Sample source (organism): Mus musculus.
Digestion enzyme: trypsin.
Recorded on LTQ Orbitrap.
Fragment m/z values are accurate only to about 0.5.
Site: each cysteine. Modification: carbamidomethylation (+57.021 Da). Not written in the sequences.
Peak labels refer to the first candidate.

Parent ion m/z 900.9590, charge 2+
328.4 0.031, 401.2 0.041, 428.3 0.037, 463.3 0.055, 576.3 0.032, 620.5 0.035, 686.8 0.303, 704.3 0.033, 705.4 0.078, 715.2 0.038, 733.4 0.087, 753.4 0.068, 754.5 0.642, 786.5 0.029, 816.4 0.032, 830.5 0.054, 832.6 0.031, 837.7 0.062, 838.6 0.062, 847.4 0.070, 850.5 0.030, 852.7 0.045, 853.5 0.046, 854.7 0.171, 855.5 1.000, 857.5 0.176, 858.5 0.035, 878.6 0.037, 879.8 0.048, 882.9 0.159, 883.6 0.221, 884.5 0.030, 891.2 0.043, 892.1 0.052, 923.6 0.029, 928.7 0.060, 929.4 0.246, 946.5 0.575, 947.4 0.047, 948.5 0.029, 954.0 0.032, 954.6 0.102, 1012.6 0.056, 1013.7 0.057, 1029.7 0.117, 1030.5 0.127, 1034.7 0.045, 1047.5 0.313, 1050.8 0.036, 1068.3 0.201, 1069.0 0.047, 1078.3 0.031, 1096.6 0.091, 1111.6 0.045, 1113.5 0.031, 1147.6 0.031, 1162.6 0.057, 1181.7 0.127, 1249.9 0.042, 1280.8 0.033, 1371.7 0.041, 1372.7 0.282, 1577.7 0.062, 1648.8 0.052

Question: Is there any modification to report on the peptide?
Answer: Yes, report a heavy SILAC label on K16.

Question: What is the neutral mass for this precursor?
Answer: Taking the proton mass 1.00728 off the m/z and then multiplying by 2 gives 1799.903 Da.

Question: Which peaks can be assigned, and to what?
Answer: 428.3 y4; 620.5 b5; 715.2 b6-H2O; 733.4 b6; 754.5 y7; 830.5 b7-NH3; 847.4 b7; 855.5 y8; 892.1 parent-H2O^2+; 928.7 b8-H2O; 929.4 b8-NH3; 946.5 b8; 947.4 b8 M+1; 954.6 y9; 1029.7 b9-H2O; 1030.5 b9-NH3; 1047.5 b9; 1068.3 y10; 1181.7 y11; 1280.8 y12; 1577.7 b14; 1648.8 b15

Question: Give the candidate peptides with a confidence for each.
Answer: VYEEVLNVTPNDGFAK(+6), almost certain, 99%

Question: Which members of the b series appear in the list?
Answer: b5, b6, b7, b8, b9, b14 and b15.